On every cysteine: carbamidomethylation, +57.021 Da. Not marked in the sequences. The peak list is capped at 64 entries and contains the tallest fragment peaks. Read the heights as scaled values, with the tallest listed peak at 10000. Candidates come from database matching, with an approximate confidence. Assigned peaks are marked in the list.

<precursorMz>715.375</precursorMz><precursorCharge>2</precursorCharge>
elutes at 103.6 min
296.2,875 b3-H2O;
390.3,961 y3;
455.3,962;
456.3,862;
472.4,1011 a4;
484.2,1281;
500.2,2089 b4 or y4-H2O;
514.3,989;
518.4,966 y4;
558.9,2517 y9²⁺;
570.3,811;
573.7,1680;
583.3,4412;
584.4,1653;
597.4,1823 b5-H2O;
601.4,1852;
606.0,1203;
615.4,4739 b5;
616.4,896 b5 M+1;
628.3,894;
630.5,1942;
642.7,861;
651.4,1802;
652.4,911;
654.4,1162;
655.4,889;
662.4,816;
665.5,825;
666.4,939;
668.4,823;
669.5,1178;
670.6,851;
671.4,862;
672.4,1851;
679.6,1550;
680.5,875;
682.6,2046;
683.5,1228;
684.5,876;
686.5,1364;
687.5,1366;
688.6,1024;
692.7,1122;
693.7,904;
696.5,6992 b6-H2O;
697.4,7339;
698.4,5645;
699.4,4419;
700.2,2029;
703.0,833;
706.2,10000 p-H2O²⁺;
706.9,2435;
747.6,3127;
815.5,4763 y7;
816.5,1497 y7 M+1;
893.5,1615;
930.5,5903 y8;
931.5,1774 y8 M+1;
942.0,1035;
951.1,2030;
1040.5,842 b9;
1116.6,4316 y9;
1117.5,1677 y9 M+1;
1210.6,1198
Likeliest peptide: LSIWDVPTQTNR - probable, 90%
PTMs: none
Share of listed intensity explained: 41%
Bond coverage: 5 of 11
Neutral mass: 1428.735 Da
Residues whose order the peaks leave open: L1-I3, V6-T8, T10-R12

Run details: Sample from Magallana gigas. Recorded for this sample: material: gill mitochondria; extract: phosphoprotein-enriched mitochondrial proteins. For digestion, trypsin was used. Fragmented using CID. MS2 resolution: low (0.5 m/z tolerance).